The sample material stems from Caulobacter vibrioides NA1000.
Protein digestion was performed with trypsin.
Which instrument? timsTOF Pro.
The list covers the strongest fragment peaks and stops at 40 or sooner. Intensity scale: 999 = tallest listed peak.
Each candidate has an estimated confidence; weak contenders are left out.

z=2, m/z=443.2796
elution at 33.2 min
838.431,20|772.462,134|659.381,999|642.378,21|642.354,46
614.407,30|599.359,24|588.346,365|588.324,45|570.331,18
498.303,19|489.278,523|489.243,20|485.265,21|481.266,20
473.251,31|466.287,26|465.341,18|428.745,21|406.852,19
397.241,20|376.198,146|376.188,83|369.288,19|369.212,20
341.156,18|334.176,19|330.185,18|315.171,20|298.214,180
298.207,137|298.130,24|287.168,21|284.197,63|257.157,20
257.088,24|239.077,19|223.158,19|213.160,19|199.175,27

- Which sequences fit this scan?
  LLAVLGGSR
Match confidence: 99%

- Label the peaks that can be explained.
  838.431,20 none|772.462,134 y8|659.381,999 y7|642.378,21 none|642.354,46 y7-NH3
614.407,30 none|599.359,24 none|588.346,365 y6|588.324,45 none|570.331,18 y6-H2O
498.303,19 none|489.278,523 y5|489.243,20 none|485.265,21 none|481.266,20 none
473.251,31 none|466.287,26 none|465.341,18 none|428.745,21 none|406.852,19 none
397.241,20 none|376.198,146 y4|376.188,83 none|369.288,19 none|369.212,20 none
341.156,18 none|334.176,19 none|330.185,18 none|315.171,20 none|298.214,180 b3
298.207,137 none|298.130,24 none|287.168,21 none|284.197,63 internal LAV|257.157,20 none
257.088,24 none|239.077,19 none|223.158,19 none|213.160,19 internal VL|199.175,27 none

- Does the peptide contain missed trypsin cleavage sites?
  None present.

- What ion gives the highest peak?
  Ion: y7. m/z: 659.381. Corresponds to the last 7 residues (AVLGGSR), charge 1+.

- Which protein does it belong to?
  RNA polymerase sigma factor (CCNA_01718, A0A0H3C8T2), residues 163 to 171.